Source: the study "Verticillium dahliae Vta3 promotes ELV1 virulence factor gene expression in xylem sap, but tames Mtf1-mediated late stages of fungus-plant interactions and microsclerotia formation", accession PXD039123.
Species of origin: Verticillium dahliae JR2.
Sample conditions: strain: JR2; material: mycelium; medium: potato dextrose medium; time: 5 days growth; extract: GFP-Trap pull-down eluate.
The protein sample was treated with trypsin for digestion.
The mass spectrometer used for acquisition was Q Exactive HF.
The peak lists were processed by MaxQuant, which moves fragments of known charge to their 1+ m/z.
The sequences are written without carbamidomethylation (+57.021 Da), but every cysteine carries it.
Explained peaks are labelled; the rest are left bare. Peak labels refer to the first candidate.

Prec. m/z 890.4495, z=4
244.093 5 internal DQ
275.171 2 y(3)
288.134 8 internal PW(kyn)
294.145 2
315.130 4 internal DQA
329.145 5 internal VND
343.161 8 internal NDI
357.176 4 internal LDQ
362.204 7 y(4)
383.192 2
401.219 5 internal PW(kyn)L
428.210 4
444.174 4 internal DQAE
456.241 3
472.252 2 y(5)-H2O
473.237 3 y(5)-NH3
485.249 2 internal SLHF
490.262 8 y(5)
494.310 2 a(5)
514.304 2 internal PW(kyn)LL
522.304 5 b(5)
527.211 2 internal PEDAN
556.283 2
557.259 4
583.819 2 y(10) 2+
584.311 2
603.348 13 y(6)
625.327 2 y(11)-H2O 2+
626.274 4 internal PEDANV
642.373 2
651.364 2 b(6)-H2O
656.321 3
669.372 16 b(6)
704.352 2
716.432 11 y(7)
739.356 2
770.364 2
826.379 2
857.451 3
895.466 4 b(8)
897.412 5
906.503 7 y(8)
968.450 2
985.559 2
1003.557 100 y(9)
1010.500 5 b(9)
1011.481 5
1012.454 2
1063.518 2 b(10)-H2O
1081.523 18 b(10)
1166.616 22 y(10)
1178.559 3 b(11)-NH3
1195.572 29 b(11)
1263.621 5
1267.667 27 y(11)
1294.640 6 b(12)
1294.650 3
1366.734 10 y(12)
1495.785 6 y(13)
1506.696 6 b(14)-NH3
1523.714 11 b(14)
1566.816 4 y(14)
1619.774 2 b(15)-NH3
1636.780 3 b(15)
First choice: LASLHFPEDANVNDILDQAEVTYPW(kyn)LLQSGAK (high, 90%)
Modifications: oxidation to kynurenine on W25 | Elemental formula: C160H244N40O52 | Calculated monoisotopic mass: 3557.7678 Da | Precursor error: +0.3 ppm | Explained intensity: 87% | Backbone bonds with an ion: 21 of 31 | Neutral mass: 3557.769 Da